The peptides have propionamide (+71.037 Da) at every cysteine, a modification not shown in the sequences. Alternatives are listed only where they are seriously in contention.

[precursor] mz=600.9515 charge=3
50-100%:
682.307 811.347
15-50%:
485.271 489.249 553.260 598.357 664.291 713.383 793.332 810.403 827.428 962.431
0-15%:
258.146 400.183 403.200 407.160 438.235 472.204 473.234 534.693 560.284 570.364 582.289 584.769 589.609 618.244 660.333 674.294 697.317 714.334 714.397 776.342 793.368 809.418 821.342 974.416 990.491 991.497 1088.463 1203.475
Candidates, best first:
#1 IKNEIDNYEEDYQK (0.99)
Modifications: none | Elemental formula: C78H117N19O30 | Mass error: +6.3 ppm | Share of listed intensity explained: 73% | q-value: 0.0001 | Protein match: Spectrin beta chain, non-erythrocytic 1 (SPTBN1, Q01082) | Protein positions: 1107-1120 | Protein's organism: Homo sapiens | Precursor neutral mass: 1799.833 Da | Cleavage: one end was not made by the enzyme
Ion assignments:
258.146 → y2-NH3
438.235 → y3
472.204 → NEID internal
485.271 → b4
553.260 → y4
570.364 → a5
598.357 → b5
664.291 → y5-H2O
682.307 → y5
713.383 → b6
793.332 → y6-H2O
809.418 → b7-H2O
810.403 → b7-NH3
811.347 → y6
827.428 → b7
974.416 → y7
990.491 → b8
991.497 → b8 13C
1088.463 → y8
1203.475 → y9

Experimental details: Material from Homo sapiens was analysed. Experimental condition: material: cerebral cortex; clinical group: Alzheimer disease; extract: sarkosyl-insoluble fraction. Proteolytic enzyme: trypsin. Measurements were performed with timsTOF Pro as the instrument.